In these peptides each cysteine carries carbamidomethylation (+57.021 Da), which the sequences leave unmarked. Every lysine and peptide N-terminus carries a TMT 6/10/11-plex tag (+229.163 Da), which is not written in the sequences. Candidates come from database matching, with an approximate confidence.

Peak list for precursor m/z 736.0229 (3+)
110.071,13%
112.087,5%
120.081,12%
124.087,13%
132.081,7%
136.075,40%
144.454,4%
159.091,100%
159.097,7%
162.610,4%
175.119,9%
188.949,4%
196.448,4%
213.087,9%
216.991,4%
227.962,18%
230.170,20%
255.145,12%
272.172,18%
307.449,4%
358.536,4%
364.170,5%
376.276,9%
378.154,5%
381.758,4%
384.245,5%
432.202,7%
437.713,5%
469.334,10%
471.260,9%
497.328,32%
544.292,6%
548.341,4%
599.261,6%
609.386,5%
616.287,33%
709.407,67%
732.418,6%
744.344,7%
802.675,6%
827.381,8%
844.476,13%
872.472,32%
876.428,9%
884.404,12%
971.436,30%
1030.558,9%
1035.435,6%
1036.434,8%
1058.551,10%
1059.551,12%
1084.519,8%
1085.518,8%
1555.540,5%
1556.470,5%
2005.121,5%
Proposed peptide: PGLPDYWLSGM(ox)QPSCPR
Match confidence: 99%
PTMs: oxidation on M11
Theoretical neutral mass: 2205.0550 Da
Matched intensity: 73%
Cleavages seen: 11 of 16
Taxon: Drosophila melanogaster
Observed mass: 2205.047 Da
Order not fixed by the main ion series: P1-G2, P4-D5, S9-M11, P13-S14
Explained peaks: {"112.09": "imm R-NH3", "136.08": "imm Y", "159.09": "imm W", "175.12": "y(1)", "213.09": "internal-PD", "230.17": "intact tag", "255.15": "y(2)-NH3", "272.17": "y(2)", "384.25": "b(2)", "432.20": "y(3)", "469.33": "a(3)", "497.33": "b(3)", "599.26": "y(5)-NH3", "616.29": "y(5)", "709.41": "b(5)", "744.34": "y(6)", "827.38": "y(7)-CH4SO", "844.48": "a(6)", "872.47": "b(6)", "884.40": "y(8)-CH4SO", "971.44": "y(9)-CH4SO", "1030.56": "a(7)", "1035.44": "y(9)", "1058.55": "b(7)", "1059.55": "b(7) iso1", "1084.52": "y(10)-CH4SO", "1085.52": "y(10)-CH4SO iso1"}

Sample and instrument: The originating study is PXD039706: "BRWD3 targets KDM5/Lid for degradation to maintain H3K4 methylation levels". Species: Drosophila melanogaster. The study asks how the Cul4-DDB1 substrate receptor BRWD3 controls H3K4 methylation in Drosophila. Anti-HA immunoprecipitates from embryos expressing BRWD3-HA and from Oregon-R control embryos (three biological replicates each) were TMT-labelled, pooled and analysed together to find BRWD3 interactors. Experimental condition: material: embryos; time: 18-24 h after egg laying; extract: anti-HA immunoprecipitation; mixed conditions: BRWD3-HA IP and Oregon-R control IP, 3 replicates each. Proteins were cut into peptides with trypsin. Acquired on Orbitrap Fusion with HCD.